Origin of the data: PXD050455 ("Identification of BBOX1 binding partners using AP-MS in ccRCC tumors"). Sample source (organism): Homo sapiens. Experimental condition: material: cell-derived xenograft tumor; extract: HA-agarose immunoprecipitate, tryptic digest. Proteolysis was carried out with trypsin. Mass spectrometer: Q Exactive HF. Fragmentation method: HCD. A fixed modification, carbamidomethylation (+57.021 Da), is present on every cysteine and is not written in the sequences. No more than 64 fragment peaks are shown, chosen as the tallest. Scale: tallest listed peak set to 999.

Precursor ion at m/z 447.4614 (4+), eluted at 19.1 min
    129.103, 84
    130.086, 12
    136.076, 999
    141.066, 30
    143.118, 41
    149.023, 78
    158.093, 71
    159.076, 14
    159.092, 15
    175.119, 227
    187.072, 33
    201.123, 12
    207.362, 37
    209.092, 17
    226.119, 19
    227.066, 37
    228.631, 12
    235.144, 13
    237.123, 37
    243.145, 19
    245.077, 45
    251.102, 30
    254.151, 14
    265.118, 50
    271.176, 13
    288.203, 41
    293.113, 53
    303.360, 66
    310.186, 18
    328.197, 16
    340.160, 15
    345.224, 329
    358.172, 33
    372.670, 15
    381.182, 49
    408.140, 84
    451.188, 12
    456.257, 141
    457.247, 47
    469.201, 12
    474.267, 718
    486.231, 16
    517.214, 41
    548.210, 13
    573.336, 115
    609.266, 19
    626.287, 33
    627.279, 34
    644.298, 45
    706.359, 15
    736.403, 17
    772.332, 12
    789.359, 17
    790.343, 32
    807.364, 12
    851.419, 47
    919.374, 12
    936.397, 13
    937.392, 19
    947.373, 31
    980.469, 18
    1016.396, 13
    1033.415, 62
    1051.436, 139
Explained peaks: 136.076 Y immonium; 141.066 int. GT-H2O; 158.093 y(1)-NH3; 159.076 int. GT; 175.119 y(1); 187.072 int. EG; 226.119 b(2)-NH3; 227.066 int. ED-H2O; 228.631 y(4)-H2O 2+; 237.123 int. TY-CO; 243.145 b(2); 245.077 int. ED; 265.118 int. TY; 271.176 y(2)-NH3; 288.203 y(2); 293.113 int. YE; 328.197 y(3)-NH3; 340.160 b(3)-H2O; 345.224 y(3); 358.172 b(3); 408.140 int. YED; 456.257 y(4)-H2O; 469.201 b(4)-NH3; 474.267 y(4); 486.231 b(4); 517.214 b(9)-H2O 2+; 573.336 y(5); 626.287 b(6)-H2O; 627.279 b(6)-NH3; 644.298 b(6); 736.403 y(6); 789.359 b(7)-H2O; 790.343 b(7)-NH3; 807.364 b(7); 851.419 y(7); 919.374 b(8)-NH3; 980.469 y(8); 1033.415 b(9)-H2O; 1051.436 b(9)
Candidates:
* NKDQGTYEDYVEGLR (prob. 99%)
Calculated monoisotopic mass: 1785.8170 Da; Precursor mass error: -0.3 ppm; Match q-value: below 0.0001; Taxon: Homo sapiens; Order taken from the database: N1-K2, G5-T6